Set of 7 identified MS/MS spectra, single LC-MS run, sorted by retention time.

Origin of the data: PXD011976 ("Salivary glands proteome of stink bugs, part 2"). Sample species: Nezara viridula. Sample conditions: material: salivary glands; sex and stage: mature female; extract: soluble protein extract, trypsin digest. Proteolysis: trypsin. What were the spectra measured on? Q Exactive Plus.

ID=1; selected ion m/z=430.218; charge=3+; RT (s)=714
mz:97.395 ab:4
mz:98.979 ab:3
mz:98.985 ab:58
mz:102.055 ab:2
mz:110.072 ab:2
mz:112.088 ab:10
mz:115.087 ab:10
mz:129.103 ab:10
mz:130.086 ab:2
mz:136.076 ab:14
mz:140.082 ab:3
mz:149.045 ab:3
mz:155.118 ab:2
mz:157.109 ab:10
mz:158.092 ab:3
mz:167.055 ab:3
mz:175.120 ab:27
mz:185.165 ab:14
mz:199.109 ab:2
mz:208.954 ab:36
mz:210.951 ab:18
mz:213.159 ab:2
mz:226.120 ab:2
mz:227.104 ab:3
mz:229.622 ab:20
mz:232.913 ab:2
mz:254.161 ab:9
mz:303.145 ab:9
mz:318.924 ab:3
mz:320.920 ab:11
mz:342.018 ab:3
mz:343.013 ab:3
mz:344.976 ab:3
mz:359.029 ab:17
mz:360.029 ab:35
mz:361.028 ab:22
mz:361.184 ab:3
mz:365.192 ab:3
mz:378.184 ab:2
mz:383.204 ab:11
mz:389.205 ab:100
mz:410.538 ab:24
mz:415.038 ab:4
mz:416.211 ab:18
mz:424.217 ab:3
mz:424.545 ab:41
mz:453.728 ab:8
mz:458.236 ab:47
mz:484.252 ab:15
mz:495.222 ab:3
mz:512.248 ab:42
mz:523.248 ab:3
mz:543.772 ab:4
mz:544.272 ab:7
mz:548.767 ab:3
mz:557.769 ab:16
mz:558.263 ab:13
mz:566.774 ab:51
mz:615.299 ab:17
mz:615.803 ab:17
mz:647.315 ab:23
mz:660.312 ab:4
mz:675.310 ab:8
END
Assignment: RPEEYRPGER, probability 99%
Cleavages seen: 8 of 9
Assigned peaks: 389.205 y6++, 566.774 y9++, 458.236 y4, 512.248 b4, 424.545 parent-NH3+++, 175.120 y1, 647.315 a5, 229.622 y4++, 416.211 b6++, 557.769 b9++, 484.252 a4, 136.076 immonium Y, 558.263 y9-NH3++, 383.204 b3, 157.109 y1-H2O, 112.088 immonium R-NH3, 254.161 b2, 453.728 y7++, 675.310 b5, 424.217 parent-H2O+++, 548.767 b9-H2O++, 365.192 b3-H2O, 158.092 y1-NH3, 227.104 int(PE), 361.184 y3, 495.222 b4-NH3, 199.109 int(PE-CO), 378.184 y9+++, 102.055 immonium E

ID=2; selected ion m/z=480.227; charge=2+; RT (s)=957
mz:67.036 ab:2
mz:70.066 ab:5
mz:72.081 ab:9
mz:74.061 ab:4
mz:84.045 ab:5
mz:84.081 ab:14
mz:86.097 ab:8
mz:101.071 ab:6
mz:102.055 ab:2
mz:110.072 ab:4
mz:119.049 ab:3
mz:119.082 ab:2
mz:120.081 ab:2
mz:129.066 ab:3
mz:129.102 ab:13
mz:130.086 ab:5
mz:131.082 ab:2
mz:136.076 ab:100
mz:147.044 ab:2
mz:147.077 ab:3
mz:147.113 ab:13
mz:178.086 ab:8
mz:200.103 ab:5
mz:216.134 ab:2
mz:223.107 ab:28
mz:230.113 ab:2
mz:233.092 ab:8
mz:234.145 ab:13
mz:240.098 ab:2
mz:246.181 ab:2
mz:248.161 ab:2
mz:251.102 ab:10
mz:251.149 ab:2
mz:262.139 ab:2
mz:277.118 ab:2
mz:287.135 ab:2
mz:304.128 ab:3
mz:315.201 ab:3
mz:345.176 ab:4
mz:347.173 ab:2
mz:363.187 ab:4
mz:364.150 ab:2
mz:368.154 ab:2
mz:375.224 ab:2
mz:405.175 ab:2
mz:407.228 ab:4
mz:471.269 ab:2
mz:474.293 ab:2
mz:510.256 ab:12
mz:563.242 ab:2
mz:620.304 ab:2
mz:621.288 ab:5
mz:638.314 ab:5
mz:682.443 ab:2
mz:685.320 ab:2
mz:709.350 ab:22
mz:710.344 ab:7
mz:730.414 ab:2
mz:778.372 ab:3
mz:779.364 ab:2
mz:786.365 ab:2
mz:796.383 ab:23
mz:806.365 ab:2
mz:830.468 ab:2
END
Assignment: YSAQFESK, probability 99%
Cleavages seen: 7 of 7
Assigned peaks: 136.076 immonium Y, 223.107 a2, 796.383 y7, 709.350 y6, 84.081 immonium K-NH3, 129.102 y1-H2O, 234.145 y2, 147.113 y1, 510.256 y4, 251.102 b2, 233.092 b2-H2O, 101.071 immonium Q, 130.086 y1-NH3, 638.314 y5, 200.103 int(AQ), 84.045 immonium E-H2O, 621.288 y5-NH3, 363.187 y3, 345.176 y3-H2O, 304.128 b3-H2O, 778.372 y7-H2O, 287.135 int(SAQ), 102.055 immonium E, 277.118 int(FE), 405.175 int(QFE), 347.173 int(AQF), 364.150 int(FES), 216.134 y2-H2O, 620.304 y5-H2O, 120.081 immonium F

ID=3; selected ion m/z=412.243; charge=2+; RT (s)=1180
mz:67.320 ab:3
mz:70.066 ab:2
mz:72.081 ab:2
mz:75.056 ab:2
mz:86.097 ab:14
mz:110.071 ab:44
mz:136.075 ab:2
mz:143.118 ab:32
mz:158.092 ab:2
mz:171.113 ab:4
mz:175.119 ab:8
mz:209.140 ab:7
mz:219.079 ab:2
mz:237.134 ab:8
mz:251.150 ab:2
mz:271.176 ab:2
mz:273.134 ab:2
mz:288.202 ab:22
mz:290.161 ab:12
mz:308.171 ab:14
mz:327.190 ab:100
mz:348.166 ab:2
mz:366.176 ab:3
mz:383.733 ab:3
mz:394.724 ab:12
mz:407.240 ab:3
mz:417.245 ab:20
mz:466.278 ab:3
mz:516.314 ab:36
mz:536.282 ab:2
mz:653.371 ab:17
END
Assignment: GIHVELR, probability 99%
Cleavages seen: 6 of 6
Assigned peaks: 327.190 y5++, 110.071 immonium H, 516.314 y4, 143.118 a2, 288.202 y2, 417.245 y3, 653.371 y5, 308.171 b3, 86.097 immonium L/I, 290.161 b3-H2O, 175.119 y1, 237.134 int(HV), 209.140 int(HV-CO), 171.113 b2, 366.176 int(HVE), 383.733 y6++, 407.240 b4, 72.081 immonium V, 271.176 y2-NH3, 251.150 int(IH), 158.092 y1-NH3, 536.282 b5, 348.166 int(HVE-H2O)

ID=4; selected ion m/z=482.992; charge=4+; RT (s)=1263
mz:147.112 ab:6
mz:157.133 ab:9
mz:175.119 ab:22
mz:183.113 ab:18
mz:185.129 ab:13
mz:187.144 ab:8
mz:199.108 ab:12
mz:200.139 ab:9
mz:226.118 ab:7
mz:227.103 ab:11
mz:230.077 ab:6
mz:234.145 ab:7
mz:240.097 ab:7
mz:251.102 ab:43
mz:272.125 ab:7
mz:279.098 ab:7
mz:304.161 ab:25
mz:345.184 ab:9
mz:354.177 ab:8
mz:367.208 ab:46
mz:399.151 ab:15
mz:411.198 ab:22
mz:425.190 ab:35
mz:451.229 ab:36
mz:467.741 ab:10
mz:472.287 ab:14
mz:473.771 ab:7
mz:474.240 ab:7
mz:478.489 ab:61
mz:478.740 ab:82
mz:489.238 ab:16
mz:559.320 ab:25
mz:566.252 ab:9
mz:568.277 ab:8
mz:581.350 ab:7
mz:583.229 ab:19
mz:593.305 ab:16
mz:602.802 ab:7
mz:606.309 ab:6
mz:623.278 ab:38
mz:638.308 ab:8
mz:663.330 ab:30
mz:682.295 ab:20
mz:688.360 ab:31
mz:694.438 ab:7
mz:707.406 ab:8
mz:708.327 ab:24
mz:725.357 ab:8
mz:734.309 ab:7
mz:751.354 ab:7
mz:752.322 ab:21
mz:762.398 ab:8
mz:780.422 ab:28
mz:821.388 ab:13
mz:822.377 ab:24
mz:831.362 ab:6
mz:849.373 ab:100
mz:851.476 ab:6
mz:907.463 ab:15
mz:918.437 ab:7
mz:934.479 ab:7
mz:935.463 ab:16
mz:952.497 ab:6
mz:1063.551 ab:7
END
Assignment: QVRPEDNLKPEGDFER, probability 99%
Cleavages seen: 9 of 15
Assigned peaks: 849.373 y7, 478.740 parent-NH3++++, 478.489 parent-H2O++++, 367.208 b3-NH3, 623.278 y5, 451.229 y3, 425.190 y7++, 304.161 y2, 822.377 b7-NH3, 708.327 b6-NH3, 175.119 y1, 411.198 b7-H2O++, 752.322 y6, 935.463 b8-NH3, 593.305 b5-NH3, 489.238 y8++, 399.151 int(PEGD), 821.388 b7-H2O, 199.108 int(PE-CO), 227.103 int(PE), 467.741 b8-H2O++, 566.252 y4, 200.139 a2, 725.357 b6, 354.177 b6-H2O++, 1063.551 b9-NH3, 226.118 y3++, 934.479 b8-H2O, 602.802 y10++, 734.309 y6-H2O, 230.077 int(DN), 831.362 y7-H2O

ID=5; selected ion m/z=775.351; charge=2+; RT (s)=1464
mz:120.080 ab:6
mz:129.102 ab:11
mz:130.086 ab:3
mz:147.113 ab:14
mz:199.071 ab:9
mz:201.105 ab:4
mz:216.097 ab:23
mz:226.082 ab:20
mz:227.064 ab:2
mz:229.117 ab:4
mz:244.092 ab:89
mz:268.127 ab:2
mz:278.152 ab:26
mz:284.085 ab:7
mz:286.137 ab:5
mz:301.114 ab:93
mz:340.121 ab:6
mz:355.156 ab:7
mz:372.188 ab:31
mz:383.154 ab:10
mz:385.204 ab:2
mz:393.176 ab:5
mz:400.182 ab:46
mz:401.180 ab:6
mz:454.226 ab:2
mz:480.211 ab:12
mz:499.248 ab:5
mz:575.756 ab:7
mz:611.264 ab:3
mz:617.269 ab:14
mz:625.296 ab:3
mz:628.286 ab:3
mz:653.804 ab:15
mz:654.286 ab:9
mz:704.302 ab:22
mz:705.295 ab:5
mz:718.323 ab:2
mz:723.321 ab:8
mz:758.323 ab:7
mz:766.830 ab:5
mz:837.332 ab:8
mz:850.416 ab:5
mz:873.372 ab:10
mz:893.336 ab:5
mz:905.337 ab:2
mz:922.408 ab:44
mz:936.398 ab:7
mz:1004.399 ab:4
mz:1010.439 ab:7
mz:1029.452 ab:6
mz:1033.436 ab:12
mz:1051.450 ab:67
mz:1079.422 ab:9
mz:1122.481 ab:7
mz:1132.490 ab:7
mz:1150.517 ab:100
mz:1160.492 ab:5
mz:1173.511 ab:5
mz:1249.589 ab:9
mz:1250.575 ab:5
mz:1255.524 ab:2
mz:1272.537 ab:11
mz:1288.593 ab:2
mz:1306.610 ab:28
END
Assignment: NEGVVEFASHSDMK, probability 99%
Cleavages seen: 12 of 13
Assigned peaks: 1150.517 y10, 301.114 b3, 244.092 b2, 1051.450 y9, 400.182 b4, 922.408 y8, 372.188 a4, 1306.610 y12, 278.152 y2, 216.097 a2, 704.302 y6, 226.082 b2-H2O, 653.804 y12++, 147.113 y1, 617.269 y5, 1033.436 y9-H2O, 480.211 y4, 1272.537 b12, 129.102 y1-H2O, 383.154 b4-NH3, 1249.589 y11, 575.756 y10++, 284.085 b3-NH3, 340.121 int(HSD), 120.080 immonium F, 766.830 parent-NH3++, 499.248 b5, 393.176 y3, 286.137 int(EGV), 229.117 int(VE), 130.086 y1-NH3, 625.296 y11++, 628.286 b6, 611.264 b6-NH3, 1288.593 y12-H2O, 1255.524 b12-NH3, 718.323 y13++, 385.204 int(EGVV), 268.127 int(EGV-H2O), 227.064 b2-NH3

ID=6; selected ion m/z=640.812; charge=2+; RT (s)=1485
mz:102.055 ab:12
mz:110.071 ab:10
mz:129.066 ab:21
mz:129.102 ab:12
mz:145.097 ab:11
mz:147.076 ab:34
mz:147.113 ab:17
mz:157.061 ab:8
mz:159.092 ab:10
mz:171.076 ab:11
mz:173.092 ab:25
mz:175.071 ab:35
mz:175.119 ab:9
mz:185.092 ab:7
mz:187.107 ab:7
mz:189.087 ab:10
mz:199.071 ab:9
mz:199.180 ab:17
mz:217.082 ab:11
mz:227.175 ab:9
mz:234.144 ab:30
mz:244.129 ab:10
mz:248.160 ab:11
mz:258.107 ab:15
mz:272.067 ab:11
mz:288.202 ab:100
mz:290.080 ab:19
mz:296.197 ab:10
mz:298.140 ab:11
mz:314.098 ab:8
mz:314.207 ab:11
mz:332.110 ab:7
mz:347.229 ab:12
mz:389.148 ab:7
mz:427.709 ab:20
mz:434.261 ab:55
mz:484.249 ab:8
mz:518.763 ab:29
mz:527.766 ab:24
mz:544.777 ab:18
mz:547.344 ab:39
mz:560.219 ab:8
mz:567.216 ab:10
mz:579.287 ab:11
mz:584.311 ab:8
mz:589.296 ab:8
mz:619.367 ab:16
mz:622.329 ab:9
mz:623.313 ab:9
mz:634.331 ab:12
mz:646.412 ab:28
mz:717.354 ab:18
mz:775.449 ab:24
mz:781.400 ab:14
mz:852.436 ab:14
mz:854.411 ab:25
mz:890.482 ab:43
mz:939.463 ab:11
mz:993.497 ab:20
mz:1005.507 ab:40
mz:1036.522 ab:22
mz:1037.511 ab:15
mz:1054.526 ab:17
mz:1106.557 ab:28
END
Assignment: SSTDDEVISLSK, probability 99%
Cleavages seen: 10 of 11
Assigned peaks: 434.261 y4, 890.482 y8, 1005.507 y9, 547.344 y5, 175.071 b2, 147.076 a2, 234.144 y2, 646.412 y6, 1106.557 y10, 775.449 y7, 544.777 y10-H2O++, 147.113 y1, 258.107 b3-H2O, 129.102 y1-H2O, 102.055 immonium E, 347.229 y3, 314.207 int(ISL), 296.197 int(ISL-H2O), 314.098 int(TDD-H2O), 157.061 b2-H2O, 332.110 int(TDD)

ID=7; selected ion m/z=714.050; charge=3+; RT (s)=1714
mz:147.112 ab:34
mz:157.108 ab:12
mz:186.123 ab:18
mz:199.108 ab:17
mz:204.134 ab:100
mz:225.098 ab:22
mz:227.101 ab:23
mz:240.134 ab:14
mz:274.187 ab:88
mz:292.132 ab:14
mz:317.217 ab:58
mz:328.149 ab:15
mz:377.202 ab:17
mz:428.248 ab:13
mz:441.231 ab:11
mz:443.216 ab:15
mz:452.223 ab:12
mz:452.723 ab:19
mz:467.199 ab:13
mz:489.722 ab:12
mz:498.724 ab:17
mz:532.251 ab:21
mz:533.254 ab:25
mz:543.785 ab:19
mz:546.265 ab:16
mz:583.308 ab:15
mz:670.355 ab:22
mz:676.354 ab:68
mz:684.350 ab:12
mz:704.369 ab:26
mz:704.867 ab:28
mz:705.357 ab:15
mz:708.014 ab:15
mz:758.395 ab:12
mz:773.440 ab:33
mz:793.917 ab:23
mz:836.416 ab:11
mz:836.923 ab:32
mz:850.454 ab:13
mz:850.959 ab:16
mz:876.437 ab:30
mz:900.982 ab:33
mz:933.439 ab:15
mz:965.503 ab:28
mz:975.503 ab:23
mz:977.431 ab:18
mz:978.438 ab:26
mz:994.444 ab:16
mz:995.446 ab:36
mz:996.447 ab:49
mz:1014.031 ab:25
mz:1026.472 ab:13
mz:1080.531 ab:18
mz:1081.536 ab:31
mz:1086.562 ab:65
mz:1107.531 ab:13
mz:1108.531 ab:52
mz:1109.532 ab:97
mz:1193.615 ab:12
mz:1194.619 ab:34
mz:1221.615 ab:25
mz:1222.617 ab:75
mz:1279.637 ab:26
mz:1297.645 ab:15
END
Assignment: IPETLAATEKPSEPSVITEK, probability 99%
Cleavages seen: 10 of 19
Assigned peaks: 676.354 y19+++, 1086.562 y10, 147.112 y1, 900.982 y17++, 773.440 y7, 965.503 y18++, 1014.031 y19++, 793.917 y15++, 543.785 y10++, 377.202 y3, 850.959 y16++ iso1, 328.149 int(PET), 583.308 int(PETLAA), 850.454 y16++, 684.350 b13++, 758.395 y14++, 441.231 b4